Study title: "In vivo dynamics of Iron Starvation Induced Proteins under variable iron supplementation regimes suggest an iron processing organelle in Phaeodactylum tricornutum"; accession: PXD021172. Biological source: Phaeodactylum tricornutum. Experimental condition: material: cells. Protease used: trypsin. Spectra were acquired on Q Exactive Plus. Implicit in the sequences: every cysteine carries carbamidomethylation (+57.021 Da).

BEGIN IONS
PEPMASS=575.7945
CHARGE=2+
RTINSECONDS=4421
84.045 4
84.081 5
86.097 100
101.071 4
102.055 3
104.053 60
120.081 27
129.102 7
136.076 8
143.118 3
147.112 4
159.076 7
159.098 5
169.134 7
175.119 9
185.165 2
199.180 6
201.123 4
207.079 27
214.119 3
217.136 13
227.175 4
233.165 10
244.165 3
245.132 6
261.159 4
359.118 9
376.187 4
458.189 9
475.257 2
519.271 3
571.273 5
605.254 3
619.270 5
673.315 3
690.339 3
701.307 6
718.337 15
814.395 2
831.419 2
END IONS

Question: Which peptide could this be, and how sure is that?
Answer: FIDENVILMG
Confidence in the match: 99%

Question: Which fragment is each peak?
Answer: imm(L/I) at 86.097 | imm(M) at 104.053 | imm(F) at 120.081 | y2 at 207.079 | b6 at 718.337 | internal LM-CO at 217.136 | a2 at 233.165 | internal DENV at 458.189 | internal DEN at 359.118 | internal IL-CO at 199.180 | internal LM at 245.132 | b6-NH3 at 701.307 | b5 at 619.270 | internal IL at 227.175 | b2 at 261.159 | imm(E-H2O) at 84.045 | b3 at 376.187 | imm(E) at 102.055 | internal NV at 214.119 | a6 at 690.339 | b7-NH3 at 814.395 | b7 at 831.419

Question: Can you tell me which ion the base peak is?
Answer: The peak at m/z 86.097 comes from imm(L/I), that is, the immonium ion of leucine or isoleucine.